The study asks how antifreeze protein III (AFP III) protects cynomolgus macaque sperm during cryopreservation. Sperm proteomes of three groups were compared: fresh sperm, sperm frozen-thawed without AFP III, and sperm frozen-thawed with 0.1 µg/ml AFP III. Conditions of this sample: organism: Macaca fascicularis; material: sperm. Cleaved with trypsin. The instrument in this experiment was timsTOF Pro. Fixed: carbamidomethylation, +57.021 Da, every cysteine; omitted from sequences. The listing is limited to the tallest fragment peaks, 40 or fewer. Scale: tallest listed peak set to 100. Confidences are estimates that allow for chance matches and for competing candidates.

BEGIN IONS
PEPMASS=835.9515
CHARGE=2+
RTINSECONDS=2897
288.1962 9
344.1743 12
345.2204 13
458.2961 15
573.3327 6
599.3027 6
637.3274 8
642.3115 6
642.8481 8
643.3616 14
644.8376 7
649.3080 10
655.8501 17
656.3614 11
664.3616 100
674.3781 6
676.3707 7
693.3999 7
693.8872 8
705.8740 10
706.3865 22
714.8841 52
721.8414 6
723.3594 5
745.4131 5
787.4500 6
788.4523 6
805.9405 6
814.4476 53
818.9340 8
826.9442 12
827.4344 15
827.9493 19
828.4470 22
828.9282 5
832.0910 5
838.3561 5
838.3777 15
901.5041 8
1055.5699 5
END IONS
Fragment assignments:
664.3616 → y12++
714.8841 → y13++
706.3865 → y13-NH3++
655.8501 → y12-NH3++
827.4344 → precursor-NH3++
458.2961 → y4
345.2204 → y3
826.9442 → precursor-H2O++
344.1743 → b3
656.3614 → y6-H2O
705.8740 → y13-H2O++
288.1962 → y2
901.5041 → y8
788.4523 → y7 iso1
573.3327 → y5
787.4500 → y7
599.3027 → b6
674.3781 → y6
1055.5699 → y9-NH3
Peptide candidates:
- LETPSAK[Carbamyl]NLTDIGIR [90%]
Mods: carbamylation on K7 | Formula: C71H123N21O25 | Calculated monoisotopic mass: 1669.8999 Da | Cleavages seen: 10 of 14 | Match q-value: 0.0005 | Neutral mass: 1669.888 Da